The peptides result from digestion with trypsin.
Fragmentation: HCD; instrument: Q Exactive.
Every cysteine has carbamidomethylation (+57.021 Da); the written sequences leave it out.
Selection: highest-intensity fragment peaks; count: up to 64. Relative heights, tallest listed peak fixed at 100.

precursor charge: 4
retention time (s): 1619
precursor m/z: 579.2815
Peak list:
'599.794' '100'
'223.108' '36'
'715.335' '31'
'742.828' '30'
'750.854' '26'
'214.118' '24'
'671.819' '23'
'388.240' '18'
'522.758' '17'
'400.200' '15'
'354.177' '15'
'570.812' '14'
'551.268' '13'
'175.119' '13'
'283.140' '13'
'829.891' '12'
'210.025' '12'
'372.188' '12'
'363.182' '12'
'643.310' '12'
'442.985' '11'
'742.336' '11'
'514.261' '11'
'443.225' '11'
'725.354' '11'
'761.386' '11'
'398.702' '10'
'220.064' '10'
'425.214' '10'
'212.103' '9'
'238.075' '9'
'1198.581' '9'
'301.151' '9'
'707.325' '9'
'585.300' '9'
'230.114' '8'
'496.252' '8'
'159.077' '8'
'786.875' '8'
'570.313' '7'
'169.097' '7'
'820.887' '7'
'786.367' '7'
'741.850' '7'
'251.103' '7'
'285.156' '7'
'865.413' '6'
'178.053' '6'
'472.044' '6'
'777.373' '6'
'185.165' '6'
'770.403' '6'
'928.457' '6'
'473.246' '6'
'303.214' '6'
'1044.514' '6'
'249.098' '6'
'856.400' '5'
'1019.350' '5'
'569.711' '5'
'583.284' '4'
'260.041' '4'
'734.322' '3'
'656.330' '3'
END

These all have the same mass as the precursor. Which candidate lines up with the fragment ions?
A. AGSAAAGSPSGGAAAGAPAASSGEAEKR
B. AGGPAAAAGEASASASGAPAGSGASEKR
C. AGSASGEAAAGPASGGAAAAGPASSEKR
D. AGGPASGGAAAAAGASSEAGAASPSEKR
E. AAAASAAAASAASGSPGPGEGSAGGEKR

E: AAAASAAAASAASGSPGPGEGSAGGEKR. Ion types: b and y; matched: 2 for A, 8 for B, 2 for C, 4 for D and 23 for E.

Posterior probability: 99%
Marked peaks: 159.08 [int(AS)] | 175.12 [y_1+] | 212.10 [int(GPG)] | 214.12 [b_3+] | 230.11 [int(AAS)] | 285.16 [b_4+] | 301.15 [int(AAAS)] | 303.21 [y_2+] | 354.18 [b_5-H2O+] | 372.19 [b_5+] | 400.20 [y_13+++] | 425.21 [b_6-H2O+] | 443.23 [b_6+] | 496.25 [b_7-H2O+] | 514.26 [b_7+] | 522.76 [y_11++] | 551.27 [y_12++] | 585.30 [b_8+] | 599.79 [y_13++] | 643.31 [y_14++] | 656.33 [b_9+] | 671.82 [y_15++] | 715.34 [y_16++] | 725.35 [b_10-H2O+] | 741.85 [y_17-H2O++] | 742.34 [y_17-NH3++] | 750.85 [y_17++] | 761.39 [y_8+] | 777.37 [y_18-H2O++] | 786.37 [y_18++] | 786.88 [y_18++ isotope] | 820.89 [y_19-H2O++] | 829.89 [y_19++] | 856.40 [y_20-H2O++] | 865.41 [y_20++] | 1044.51 [y_11+] | 1198.58 [y_13+]